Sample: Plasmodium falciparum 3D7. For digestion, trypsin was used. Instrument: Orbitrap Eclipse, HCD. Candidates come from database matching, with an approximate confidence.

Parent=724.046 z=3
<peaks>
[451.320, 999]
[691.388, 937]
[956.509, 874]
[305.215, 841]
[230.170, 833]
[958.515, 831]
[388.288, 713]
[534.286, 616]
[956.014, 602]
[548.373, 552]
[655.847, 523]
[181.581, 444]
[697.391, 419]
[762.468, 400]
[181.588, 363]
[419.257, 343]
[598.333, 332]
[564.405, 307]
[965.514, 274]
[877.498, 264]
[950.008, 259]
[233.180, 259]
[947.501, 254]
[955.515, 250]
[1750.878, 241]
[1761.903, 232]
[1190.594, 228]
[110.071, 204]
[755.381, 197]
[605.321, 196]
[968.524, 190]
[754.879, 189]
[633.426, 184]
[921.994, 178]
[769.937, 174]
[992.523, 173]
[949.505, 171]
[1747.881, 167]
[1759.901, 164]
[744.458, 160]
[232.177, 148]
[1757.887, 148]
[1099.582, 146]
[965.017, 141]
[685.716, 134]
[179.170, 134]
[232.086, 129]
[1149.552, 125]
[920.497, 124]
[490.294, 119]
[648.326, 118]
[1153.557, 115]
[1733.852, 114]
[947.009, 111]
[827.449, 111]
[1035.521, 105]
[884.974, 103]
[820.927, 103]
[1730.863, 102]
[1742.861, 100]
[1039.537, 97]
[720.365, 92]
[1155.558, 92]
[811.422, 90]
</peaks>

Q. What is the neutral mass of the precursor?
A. Applying (m/z − 1.00728) × 3 yields 2169.116 Da.

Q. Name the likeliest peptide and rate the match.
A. [+304.2071]-NDNK[+304.2071]DDES[+79.9663]LK[+304.2071] [very strong]

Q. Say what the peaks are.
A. {"y1": 451.320, "y2": 564.405, "b1": 419.257, "b2": 534.286, "b3": 648.326, "b5++": 598.333, "b6++": 655.847, "b7++": 720.365, "y3-H3PO4": 633.426, "y4-H3PO4": 762.468, "y5-H3PO4": 877.498, "y6-H3PO4": 992.523, "y8-H3PO4++": 769.937, "y9-H2O": 1733.852, "y9-H3PO4++": 827.449, "b8-H3PO4++": 754.879, "b9-H3PO4++": 811.422, "parent-H3PO4+++": 691.388, "intact tag": 305.215, "b8-H3PO4++ 13C": 755.381}

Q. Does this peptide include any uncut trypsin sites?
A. It contains 1, located after K4.

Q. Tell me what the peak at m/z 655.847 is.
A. Peak m/z 655.847 -> b6++: the first 6 residues (NDNKDD), charge 2+.

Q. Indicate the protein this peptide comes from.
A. WD repeat-containing protein, putative (PF3D7_1218900, Q8I5L8), residues 196 to 205.